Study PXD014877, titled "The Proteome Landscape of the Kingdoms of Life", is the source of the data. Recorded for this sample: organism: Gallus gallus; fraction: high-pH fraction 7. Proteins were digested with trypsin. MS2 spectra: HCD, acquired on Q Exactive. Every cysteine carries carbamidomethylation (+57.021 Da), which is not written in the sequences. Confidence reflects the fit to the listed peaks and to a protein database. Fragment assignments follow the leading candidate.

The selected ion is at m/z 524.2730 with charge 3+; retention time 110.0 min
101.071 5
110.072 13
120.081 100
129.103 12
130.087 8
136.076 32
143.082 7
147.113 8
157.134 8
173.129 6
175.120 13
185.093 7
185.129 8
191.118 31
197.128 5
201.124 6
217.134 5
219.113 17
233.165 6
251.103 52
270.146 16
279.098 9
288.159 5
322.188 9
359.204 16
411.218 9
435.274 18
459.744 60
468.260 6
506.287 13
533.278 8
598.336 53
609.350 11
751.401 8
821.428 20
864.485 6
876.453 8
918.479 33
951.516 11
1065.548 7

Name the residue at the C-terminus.
Arginine, written R.

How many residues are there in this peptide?
It contains 14 residues.

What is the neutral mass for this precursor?
Subtract 1.00728 from the m/z and multiply the result by 3: 1569.797 Da.

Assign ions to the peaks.
- y1, 175.120
- y3, 359.204
- y5, 609.350
- y7, 821.428
- y7²⁺, 411.218
- y8, 918.479
- y8²⁺, 459.744
- y9, 1065.548
- y9²⁺, 533.278
- b2, 219.113
- a2, 191.118
- internal-TV-CO, 173.129
- internal-PS, 185.093
- internal-TV, 201.124
- immonium H, 110.072
- immonium F, 120.081

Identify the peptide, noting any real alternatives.
FASTVFPPDHIPSR
Estimated confidence: 0.99
Alternative assignments: none found

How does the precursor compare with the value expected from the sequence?
The error is +2.0 ppm, given a calculated m/z of 524.2719.

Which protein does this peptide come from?
Ecm29 proteasome adaptor and scaffold (ECPAS, A0A8V0XKW3, Gallus gallus), residues 503 to 516.

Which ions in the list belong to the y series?
y1, y3, y5, y7, y8 and y9.